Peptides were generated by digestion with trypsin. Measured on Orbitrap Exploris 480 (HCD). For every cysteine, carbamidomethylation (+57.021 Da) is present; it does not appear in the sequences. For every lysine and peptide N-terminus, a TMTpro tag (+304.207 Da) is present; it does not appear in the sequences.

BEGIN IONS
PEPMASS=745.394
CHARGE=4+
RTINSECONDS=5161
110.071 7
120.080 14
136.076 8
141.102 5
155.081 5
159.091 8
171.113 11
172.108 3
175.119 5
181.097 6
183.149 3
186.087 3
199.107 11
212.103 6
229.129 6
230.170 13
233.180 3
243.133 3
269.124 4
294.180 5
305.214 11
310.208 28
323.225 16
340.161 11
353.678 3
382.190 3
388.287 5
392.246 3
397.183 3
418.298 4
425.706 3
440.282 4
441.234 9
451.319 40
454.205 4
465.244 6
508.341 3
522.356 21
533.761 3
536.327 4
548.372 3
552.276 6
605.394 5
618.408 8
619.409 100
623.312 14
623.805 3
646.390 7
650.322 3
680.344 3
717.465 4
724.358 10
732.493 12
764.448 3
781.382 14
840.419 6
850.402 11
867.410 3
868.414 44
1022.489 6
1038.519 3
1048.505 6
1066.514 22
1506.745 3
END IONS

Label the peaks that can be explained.
int GP 155.081
immonium W 159.091
int PT-CO 171.113
int PT-H2O 181.097
int GQ 186.087
int PT 199.107
int GGP 212.103
int LE 243.133
int GGPG 269.124
tag ion 305.214
y3++ 310.208
int PGGQ 340.161
int PTLE 441.234
y1 451.319
b1 465.244
y2 522.356
y8++ 536.327
b2 552.276
y3 619.409
b3 623.312
b4 724.358
y4 732.493
b5 781.382
a6 840.419
b6-H2O 850.402
b6 868.414
a8 1038.519
b8-H2O 1048.505
b8 1066.514
b12 1506.745

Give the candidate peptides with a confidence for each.
* CSATGSPTPTLEWTGGPGGQLPAK	confident, 99%

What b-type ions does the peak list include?
b1, b2, b3, b4, b5, b6, b8 and b12.

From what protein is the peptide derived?
Basement membrane-specific heparan sulfate proteoglycan core protein (HSPG2, P98160), residues 1887 to 1910.